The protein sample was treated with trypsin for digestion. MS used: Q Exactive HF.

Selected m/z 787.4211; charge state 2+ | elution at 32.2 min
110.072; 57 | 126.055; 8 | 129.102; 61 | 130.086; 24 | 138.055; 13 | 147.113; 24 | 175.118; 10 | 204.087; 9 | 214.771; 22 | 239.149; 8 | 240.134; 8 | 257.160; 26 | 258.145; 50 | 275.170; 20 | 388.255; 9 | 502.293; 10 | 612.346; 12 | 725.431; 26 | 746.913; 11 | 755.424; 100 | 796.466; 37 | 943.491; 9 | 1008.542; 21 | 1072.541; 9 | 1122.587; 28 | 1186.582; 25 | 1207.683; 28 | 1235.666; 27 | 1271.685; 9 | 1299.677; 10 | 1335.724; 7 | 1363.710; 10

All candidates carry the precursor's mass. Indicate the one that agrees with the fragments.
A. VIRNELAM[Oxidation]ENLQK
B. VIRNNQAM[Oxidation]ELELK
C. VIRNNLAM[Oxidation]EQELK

A - VIRNELAM[Oxidation]ENLQK. Matched fragment ions of the b and y series: 11 for A, 3 for B and 1 for C.

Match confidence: 99%
Ion assignments: [(147.113, "y1"), (275.170, "y2"), (388.255, "y3"), (502.293, "y4"), (612.346, "b5"), (725.431, "b6"), (796.466, "b7"), (943.491, "b8"), (1072.541, "b9"), (1186.582, "b10"), (1299.677, "b11"), (129.102, "y1-H2O"), (130.086, "y1-NH3"), (257.160, "y2-H2O"), (258.145, "y2-NH3"), (1008.542, "b9-CH4SO"), (1122.587, "b10-CH4SO"), (1235.666, "b11-CH4SO"), (755.424, "precursor-CH4SO^2")]